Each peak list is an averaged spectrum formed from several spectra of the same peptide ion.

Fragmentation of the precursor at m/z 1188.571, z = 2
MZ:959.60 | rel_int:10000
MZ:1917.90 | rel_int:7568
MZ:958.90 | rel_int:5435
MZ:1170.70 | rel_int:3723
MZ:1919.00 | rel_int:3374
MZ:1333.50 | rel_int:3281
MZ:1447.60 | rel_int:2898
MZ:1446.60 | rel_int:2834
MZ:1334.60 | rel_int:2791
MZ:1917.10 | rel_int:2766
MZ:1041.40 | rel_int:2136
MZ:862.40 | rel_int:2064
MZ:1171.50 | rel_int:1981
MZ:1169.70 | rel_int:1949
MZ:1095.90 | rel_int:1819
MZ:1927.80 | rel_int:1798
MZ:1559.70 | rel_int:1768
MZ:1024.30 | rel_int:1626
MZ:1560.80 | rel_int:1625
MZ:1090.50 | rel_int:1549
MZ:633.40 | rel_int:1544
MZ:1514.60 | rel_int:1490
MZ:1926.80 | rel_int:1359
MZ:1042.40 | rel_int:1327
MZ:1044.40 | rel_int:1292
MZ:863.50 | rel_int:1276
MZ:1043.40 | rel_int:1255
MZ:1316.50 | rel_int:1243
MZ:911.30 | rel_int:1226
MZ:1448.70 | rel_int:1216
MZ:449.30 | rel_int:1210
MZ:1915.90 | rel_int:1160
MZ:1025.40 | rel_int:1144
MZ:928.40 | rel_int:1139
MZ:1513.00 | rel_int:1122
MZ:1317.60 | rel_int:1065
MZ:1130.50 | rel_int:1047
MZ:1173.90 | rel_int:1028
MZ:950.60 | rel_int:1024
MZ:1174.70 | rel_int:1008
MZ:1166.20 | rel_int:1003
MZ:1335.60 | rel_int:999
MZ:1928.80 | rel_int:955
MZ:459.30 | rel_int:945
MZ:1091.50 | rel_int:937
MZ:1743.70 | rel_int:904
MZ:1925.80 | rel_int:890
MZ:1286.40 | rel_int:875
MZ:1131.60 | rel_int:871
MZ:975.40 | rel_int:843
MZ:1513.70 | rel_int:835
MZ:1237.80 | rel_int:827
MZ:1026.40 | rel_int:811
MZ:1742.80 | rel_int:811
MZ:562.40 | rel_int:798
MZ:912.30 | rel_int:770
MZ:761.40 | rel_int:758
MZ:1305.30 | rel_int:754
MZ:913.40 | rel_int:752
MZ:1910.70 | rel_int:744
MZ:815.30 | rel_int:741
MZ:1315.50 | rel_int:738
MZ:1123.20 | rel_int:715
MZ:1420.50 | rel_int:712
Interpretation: NACGIPCSALLQDDITQAIQCAK
Reliability: 99%
Elemental formula: C98H166N28O34S3
Theoretical neutral mass: 2375.1283 Da
Matched intensity: 56%
Bond coverage: 14 of 22
Stretches of unproven order: N1-A2, G4-I5, P6-A9, Q20-K23
Interpreted peaks: 562.40 [y5+] | 633.40 [y6+] | 761.40 [y7+] | 862.40 [y8+] | 863.50 [y8+ M+1] | 959.60 [y18++] | 975.40 [y9+] | 1044.40 [y20++] | 1090.50 [y10+] | 1091.50 [y10+ M+1] | 1095.90 [y21++] | 1171.50 [b12+] | 1286.40 [b13+] | 1315.50 [y12-H2O+] | 1316.50 [y12-NH3+] | 1317.60 [y12-NH3+ M+1] | 1333.50 [y12+] | 1334.60 [y12+ M+1] | 1446.60 [y13+] | 1447.60 [y13+ M+1] | 1514.60 [b15+] | 1559.70 [y14+] | 1560.80 [y14+ M+1] | 1910.70 [b19-NH3+] | 1917.90 [y18+] | 1919.00 [y18+ M+1] | 1927.80 [b19+] | 1928.80 [b19+ M+1]

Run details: The sample derives from Rattus norvegicus. Peptide fragmentation: CID. MS2 resolution: low (0.5 m/z tolerance).